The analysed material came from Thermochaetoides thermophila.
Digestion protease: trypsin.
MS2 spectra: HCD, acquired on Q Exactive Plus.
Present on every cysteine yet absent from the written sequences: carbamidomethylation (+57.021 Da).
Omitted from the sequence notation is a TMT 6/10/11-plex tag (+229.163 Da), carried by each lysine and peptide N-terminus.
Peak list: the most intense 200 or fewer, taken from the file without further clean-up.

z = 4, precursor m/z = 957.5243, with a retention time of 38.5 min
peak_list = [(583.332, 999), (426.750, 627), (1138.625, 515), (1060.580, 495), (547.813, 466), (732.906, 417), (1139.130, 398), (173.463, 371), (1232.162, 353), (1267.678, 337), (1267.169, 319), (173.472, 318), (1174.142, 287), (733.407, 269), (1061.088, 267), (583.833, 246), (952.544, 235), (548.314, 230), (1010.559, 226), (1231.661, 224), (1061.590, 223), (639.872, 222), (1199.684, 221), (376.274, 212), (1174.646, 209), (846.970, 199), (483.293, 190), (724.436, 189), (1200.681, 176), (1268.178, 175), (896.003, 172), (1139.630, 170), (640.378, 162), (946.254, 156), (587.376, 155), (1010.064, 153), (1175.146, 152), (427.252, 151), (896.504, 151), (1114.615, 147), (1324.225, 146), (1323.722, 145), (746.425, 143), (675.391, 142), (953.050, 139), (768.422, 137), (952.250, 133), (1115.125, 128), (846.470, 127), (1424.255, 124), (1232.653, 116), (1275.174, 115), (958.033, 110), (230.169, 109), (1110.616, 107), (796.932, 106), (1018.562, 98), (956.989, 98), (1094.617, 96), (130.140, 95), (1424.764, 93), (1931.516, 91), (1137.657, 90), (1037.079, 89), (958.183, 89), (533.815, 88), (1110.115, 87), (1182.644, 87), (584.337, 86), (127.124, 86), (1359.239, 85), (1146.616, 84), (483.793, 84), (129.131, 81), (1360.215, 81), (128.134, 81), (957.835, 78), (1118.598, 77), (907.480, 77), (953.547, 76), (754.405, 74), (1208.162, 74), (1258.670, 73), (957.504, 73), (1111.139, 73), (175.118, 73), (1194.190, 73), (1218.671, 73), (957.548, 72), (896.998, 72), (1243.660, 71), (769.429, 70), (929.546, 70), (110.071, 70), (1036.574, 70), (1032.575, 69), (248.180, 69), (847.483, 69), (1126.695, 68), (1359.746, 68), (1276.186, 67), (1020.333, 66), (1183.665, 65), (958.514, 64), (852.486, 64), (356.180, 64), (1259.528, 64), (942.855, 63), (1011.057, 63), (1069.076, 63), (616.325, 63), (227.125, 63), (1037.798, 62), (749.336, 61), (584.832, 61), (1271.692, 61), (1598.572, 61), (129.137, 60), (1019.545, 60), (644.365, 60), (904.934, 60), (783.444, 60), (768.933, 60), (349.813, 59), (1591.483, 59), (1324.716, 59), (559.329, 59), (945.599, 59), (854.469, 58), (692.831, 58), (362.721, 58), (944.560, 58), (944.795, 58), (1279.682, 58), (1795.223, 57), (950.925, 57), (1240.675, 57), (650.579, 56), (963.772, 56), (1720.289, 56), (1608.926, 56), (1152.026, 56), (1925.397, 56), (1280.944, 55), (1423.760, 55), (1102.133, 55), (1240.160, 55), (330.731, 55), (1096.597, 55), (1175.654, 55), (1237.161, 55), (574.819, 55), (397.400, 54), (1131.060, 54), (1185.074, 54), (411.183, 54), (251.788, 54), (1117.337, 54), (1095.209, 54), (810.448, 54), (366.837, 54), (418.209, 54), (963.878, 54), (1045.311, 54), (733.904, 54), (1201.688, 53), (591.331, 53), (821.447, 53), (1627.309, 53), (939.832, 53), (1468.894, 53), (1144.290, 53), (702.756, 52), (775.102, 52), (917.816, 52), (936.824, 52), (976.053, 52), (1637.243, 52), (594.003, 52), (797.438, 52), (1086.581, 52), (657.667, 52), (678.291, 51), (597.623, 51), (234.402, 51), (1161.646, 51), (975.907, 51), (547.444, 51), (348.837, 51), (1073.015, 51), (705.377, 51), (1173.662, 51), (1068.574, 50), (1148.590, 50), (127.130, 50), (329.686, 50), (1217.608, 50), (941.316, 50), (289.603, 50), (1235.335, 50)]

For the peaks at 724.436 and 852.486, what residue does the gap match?
The residue mass of glutamine (Q) is 128.059, which matches the gap of 128.050.

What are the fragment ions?
583.332 -> b8 2+; 426.750 -> b5 2+; 1060.580 -> b18 2+; 547.813 -> b7 2+; 732.906 -> b11 2+; 733.407 -> b11 2+ isotope; 1061.088 -> b18 2+ isotope; 583.833 -> b8 2+ isotope; 548.314 -> b7 2+ isotope; 1061.590 -> b18 2+ 2nd isotope; 639.872 -> b9 2+; 376.274 -> y1; 846.970 -> b14 2+ isotope; 483.293 -> b6 2+; 724.436 -> b4; 640.378 -> b9 2+ isotope; 587.376 -> b3; 427.252 -> int(IEAL); 675.391 -> b10 2+; 768.422 -> b12 2+; 846.470 -> b14 2+; 1275.174 -> y21 2+; 230.169 -> cleaved tag; 796.932 -> b13 2+; 1094.617 -> b7; 130.140 -> reporter ion; 1037.079 -> y16-CH4SO 2+ isotope; 584.337 -> b8 2+ 2nd isotope; 127.124 -> reporter ion; 1146.616 -> y18 2+; 483.793 -> b6 2+ isotope; 129.131 -> reporter ion; 128.134 -> reporter ion; 1118.598 -> y28 3+; 110.071 -> H immonium; 1036.574 -> y16-CH4SO 2+; 852.486 -> b5; 1069.076 -> y16 2+ isotope; 129.137 -> reporter ion; 854.469 -> y12 2+; 362.721 -> b4 2+; 574.819 -> b8-NH3 2+; 733.904 -> b11 2+ 2nd isotope; 797.438 -> b13 2+ isotope; 1068.574 -> y16 2+; 127.130 -> reporter ion

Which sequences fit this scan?
MILHQIEALADAGVTDIVLAVNYRPEIM[Oxidation]EK (99%)

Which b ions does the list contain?
b3, b4, b5, b6, b7, b8, b9, b10, b11, b12, b13, b14 and b18.

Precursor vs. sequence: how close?
That is an error of -2.5 ppm, since the calculated m/z is 957.5267.

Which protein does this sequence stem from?
Mannose-1-phosphate guanyltransferase (CTHT_0042260, G0SAH0, Chaetomium thermophilum), residues 33 to 62.